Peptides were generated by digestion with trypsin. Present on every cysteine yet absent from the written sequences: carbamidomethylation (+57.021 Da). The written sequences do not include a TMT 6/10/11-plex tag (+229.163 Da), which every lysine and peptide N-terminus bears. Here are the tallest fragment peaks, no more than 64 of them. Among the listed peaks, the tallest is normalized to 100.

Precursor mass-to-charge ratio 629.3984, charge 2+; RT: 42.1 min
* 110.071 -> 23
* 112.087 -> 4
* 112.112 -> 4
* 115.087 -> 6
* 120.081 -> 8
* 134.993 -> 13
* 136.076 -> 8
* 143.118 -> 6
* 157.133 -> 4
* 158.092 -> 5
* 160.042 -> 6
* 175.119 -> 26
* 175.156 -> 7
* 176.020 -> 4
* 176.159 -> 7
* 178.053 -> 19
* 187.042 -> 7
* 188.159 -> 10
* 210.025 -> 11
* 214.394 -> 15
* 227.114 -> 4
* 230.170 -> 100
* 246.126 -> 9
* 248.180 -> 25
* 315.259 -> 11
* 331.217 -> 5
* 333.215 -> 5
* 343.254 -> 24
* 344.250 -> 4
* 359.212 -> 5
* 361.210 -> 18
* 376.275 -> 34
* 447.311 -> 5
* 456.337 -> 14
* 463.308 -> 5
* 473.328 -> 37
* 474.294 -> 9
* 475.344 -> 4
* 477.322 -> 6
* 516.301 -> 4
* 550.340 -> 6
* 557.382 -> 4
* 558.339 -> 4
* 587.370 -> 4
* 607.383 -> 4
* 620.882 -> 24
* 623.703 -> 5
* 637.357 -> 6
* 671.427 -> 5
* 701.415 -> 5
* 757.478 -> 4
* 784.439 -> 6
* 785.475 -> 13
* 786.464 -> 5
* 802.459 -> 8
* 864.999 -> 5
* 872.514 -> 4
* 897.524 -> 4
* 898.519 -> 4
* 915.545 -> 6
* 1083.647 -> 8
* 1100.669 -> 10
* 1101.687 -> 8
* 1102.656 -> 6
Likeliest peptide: LLTNNPK - high, 99%
Formula: C51[13C]8H102N12[15N]2O15
Intensity explained: 44%
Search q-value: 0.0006
Order not fixed by the main ion series: none
Ion assignments:
* 110.071 -> 23 = unknown
* 112.087 -> 4 = unknown
* 112.112 -> 4 = unknown
* 115.087 -> 6 = unknown
* 120.081 -> 8 = unknown
* 134.993 -> 13 = unknown
* 136.076 -> 8 = unknown
* 143.118 -> 6 = unknown
* 157.133 -> 4 = unknown
* 158.092 -> 5 = unknown
* 160.042 -> 6 = unknown
* 175.119 -> 26 = unknown
* 175.156 -> 7 = unknown
* 176.020 -> 4 = unknown
* 176.159 -> 7 = unknown
* 178.053 -> 19 = unknown
* 187.042 -> 7 = unknown
* 188.159 -> 10 = unknown
* 210.025 -> 11 = unknown
* 214.394 -> 15 = unknown
* 227.114 -> 4 = unknown
* 230.170 -> 100 = tag ion
* 246.126 -> 9 = unknown
* 248.180 -> 25 = unknown
* 315.259 -> 11 = a(1)
* 331.217 -> 5 = unknown
* 333.215 -> 5 = unknown
* 343.254 -> 24 = b(1)
* 344.250 -> 4 = unknown
* 359.212 -> 5 = unknown
* 361.210 -> 18 = unknown
* 376.275 -> 34 = y(1)
* 447.311 -> 5 = unknown
* 456.337 -> 14 = b(2)
* 463.308 -> 5 = unknown
* 473.328 -> 37 = y(2)
* 474.294 -> 9 = unknown
* 475.344 -> 4 = unknown
* 477.322 -> 6 = unknown
* 516.301 -> 4 = unknown
* 550.340 -> 6 = unknown
* 557.382 -> 4 = b(3)
* 558.339 -> 4 = unknown
* 587.370 -> 4 = y(3)
* 607.383 -> 4 = unknown
* 620.882 -> 24 = p-NH3 2+
* 623.703 -> 5 = unknown
* 637.357 -> 6 = unknown
* 671.427 -> 5 = b(4)
* 701.415 -> 5 = y(4)
* 757.478 -> 4 = a(5)
* 784.439 -> 6 = unknown
* 785.475 -> 13 = b(5)
* 786.464 -> 5 = unknown
* 802.459 -> 8 = y(5)
* 864.999 -> 5 = unknown
* 872.514 -> 4 = unknown
* 897.524 -> 4 = unknown
* 898.519 -> 4 = y(6)-NH3
* 915.545 -> 6 = y(6)
* 1083.647 -> 8 = unknown
* 1100.669 -> 10 = unknown
* 1101.687 -> 8 = unknown
* 1102.656 -> 6 = unknown